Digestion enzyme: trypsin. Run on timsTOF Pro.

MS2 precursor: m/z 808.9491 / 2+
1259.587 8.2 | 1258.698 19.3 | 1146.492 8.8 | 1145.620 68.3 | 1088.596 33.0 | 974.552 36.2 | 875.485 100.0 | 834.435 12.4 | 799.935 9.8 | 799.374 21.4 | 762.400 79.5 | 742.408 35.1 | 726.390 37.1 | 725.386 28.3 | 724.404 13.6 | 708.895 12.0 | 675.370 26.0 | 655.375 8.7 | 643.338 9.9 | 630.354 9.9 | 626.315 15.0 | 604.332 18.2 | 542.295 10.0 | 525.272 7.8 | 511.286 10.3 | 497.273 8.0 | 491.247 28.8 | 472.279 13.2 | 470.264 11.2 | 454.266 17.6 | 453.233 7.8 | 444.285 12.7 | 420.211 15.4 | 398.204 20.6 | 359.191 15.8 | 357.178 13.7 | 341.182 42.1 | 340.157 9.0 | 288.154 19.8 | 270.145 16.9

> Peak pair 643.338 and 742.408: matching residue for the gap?
gap=99.070; residue=valine (V); residue mass=99.068

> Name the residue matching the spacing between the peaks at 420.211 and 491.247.
Gap: 71.036 | Match: alanine (A) | Residue mass: 71.037

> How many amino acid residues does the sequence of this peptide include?
The peptide has 17 residues.

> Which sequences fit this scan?
1. SLSALGNVISALADGTK 0.99

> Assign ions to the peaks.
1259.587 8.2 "none" | 1258.698 19.3 "y13" | 1146.492 8.8 "none" | 1145.620 68.3 "y12" | 1088.596 33.0 "y11" | 974.552 36.2 "y10" | 875.485 100.0 "y9" | 834.435 12.4 "none" | 799.935 9.8 "prec-H2O^2" | 799.374 21.4 "none" | 762.400 79.5 "y8" | 742.408 35.1 "b8" | 726.390 37.1 "none" | 725.386 28.3 "b8-NH3" | 724.404 13.6 "b8-H2O" | 708.895 12.0 "y15^2" | 675.370 26.0 "y7" | 655.375 8.7 "none" | 643.338 9.9 "b7" | 630.354 9.9 "none" | 626.315 15.0 "b7-NH3" | 604.332 18.2 "y6" | 542.295 10.0 "none" | 525.272 7.8 "none" | 511.286 10.3 "b6-H2O" | 497.273 8.0 "none" | 491.247 28.8 "y5" | 472.279 13.2 "b5" | 470.264 11.2 "none" | 454.266 17.6 "b5-H2O" | 453.233 7.8 "none" | 444.285 12.7 "a5" | 420.211 15.4 "y4" | 398.204 20.6 "none" | 359.191 15.8 "b4" | 357.178 13.7 "int(LADG)" | 341.182 42.1 "b4-H2O" | 340.157 9.0 "none" | 288.154 19.8 "b3" | 270.145 16.9 "b3-H2O"

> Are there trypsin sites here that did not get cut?
Missed sites: 0.

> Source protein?
Kinesin heavy chain (EDS130_LOCUS35653, A0A815KE27, Adineta ricciae), residues 258 to 274; the same sequence is also encoded elsewhere (other genes: 18).

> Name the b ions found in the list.
b3, b4, b5, b7 and b8.

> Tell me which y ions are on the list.
y4, y5, y6, y7, y8, y9, y10, y11, y12, y13 and y15.